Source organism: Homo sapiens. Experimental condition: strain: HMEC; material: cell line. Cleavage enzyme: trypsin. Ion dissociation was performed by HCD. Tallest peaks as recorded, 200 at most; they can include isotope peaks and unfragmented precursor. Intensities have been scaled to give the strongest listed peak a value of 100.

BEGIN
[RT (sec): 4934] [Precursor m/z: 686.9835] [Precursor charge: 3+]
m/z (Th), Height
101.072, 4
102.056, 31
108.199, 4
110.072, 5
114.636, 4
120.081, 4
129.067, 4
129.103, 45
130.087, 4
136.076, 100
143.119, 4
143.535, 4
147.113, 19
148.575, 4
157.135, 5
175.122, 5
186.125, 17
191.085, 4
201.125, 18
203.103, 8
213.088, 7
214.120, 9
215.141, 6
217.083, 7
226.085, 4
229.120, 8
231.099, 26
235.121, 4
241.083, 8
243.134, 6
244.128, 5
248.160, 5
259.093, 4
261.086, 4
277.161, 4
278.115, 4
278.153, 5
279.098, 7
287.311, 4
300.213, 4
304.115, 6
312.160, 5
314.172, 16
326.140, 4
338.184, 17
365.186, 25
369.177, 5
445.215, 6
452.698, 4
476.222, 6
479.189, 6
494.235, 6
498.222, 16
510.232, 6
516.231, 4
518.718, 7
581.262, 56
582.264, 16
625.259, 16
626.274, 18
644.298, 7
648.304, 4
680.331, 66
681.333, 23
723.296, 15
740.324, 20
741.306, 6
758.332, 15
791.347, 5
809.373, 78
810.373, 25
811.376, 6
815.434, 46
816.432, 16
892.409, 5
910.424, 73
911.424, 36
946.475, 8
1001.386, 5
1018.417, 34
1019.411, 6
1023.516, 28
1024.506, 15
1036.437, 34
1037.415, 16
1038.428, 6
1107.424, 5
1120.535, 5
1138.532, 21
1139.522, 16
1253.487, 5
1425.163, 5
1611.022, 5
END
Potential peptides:
1) EEKEQNYDLTEVSESMK, confident, 99%
Precursor error: +9.1 ppm
Intensity explained: 71%
From protein: Protein ecdysoneless homolog (ECD, O95905)
Location: 442-458
Observed mass: 2057.929 Da
Ion assignments: 147.113 -> y1, 278.153 -> y2, 365.186 -> y3, 494.235 -> y4, 581.262 -> y5, 680.331 -> y6, 809.373 -> y7, 910.424 -> y8, 1023.516 -> y9, 1138.532 -> y10, 259.093 -> b2, 516.231 -> b4, 644.298 -> b5, 758.332 -> b6, 1036.437 -> b8, 518.718 -> b8 2+, 129.103 -> y1-H2O, 130.087 -> y1-NH3, 476.222 -> y4-H2O, 892.409 -> y8-H2O, 1120.535 -> y10-H2O, 241.083 -> b2-H2O, 369.177 -> b3-H2O, 498.222 -> b4-H2O, 626.274 -> b5-H2O, 740.324 -> b6-H2O, 741.306 -> b6-NH3, 1018.417 -> b8-H2O, 102.056 -> a1, 231.099 -> a2, 201.125 -> int. DL-CO, 215.141 -> int. LT, 217.083 -> int. SE, 229.120 -> int. DL, 278.115 -> int. NY, 279.098 -> int. YD, 304.115 -> int. SES, 101.072 -> immonium Q, 136.076 -> immonium Y, 582.264 -> y5 isotope, 681.333 -> y6 isotope, 810.373 -> y7 isotope, 811.376 -> y7 2nd isotope, 911.424 -> y8 isotope